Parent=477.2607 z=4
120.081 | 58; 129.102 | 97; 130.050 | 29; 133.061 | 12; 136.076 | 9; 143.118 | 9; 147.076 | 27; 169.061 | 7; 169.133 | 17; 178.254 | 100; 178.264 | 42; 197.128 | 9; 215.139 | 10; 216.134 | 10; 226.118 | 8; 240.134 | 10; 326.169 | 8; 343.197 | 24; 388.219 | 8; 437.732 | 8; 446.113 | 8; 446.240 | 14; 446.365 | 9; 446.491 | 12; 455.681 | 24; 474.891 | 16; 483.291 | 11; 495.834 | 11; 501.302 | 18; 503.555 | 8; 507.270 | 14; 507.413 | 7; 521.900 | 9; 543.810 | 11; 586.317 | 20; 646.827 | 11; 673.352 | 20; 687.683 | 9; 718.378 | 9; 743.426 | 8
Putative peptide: ASKTLLEKSQFSDKPVQ
Estimated confidence: 99%
Chemical formula: C84H140N22O28 | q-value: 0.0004 | Species: Homo sapiens | Precursor neutral mass: 1905.014 Da
Annotation: immonium F = 120.081, y1-NH3+ = 130.050, y1+ = 147.076, y3-NH3+ = 326.169, y3+ = 343.197, b4+ = 388.219, b5-H2O+ = 483.291, b5+ = 501.302, b10++ = 543.810, y5+ = 586.317, y11++ = 646.827, y6+ = 673.352, b13++ = 718.378, b7+ = 743.426

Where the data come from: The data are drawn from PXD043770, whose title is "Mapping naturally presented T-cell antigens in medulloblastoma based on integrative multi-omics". Taxonomy: Homo sapiens. Experimental condition: material: brain tumor tissue; clinical group: medulloblastoma; extract: HLA class II immunoprecipitation (Tü39 and L243). The peptides were analyzed without enzymatic digestion. Spectra were recorded on Orbitrap Fusion Lumos using HCD fragmentation.